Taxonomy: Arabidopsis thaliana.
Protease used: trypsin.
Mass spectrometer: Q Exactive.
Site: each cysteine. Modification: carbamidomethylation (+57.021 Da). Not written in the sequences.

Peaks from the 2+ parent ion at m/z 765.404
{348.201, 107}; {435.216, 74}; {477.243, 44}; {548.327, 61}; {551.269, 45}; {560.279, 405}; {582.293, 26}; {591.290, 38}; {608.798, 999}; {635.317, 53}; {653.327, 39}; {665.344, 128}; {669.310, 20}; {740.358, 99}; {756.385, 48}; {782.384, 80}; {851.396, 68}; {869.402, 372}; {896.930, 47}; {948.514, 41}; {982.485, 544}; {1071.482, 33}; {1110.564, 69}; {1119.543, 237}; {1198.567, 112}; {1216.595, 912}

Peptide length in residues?
The peptide has 14 residues.

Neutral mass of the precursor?
Applying (m/z − 1.00728) × 2 yields 1528.793 Da.

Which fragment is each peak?
LPH internal = 348.201; y4 = 435.216; PHIE internal = 477.243; b5 = 548.327; y10-H2O(2+) = 551.269; y10(2+) = 560.279; y5 = 582.293; y11(2+) = 608.798; PHIESA internal = 635.317; y6 = 653.327; y12(2+) = 665.344; y7 = 740.358; y8-H2O = 851.396; y8 = 869.402; b9 = 948.514; y9 = 982.485; y10 = 1119.543; y11 = 1216.595

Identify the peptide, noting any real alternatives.
SLLPHIESAFSSNK
Chance of being right: 99%

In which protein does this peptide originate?
3-hydroxyisobutyryl-CoA hydrolase-like protein 3, mitochondrial (At4g13360, Q9T0K7), residues 279 to 292; number of other genes with the same peptide: 2.

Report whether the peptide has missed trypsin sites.
It has none.

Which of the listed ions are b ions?
b5 and b9.

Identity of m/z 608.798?
mz=608.798; ion=y11(2+); description=the last 11 residues (PHIESAFSSNK), charge 2+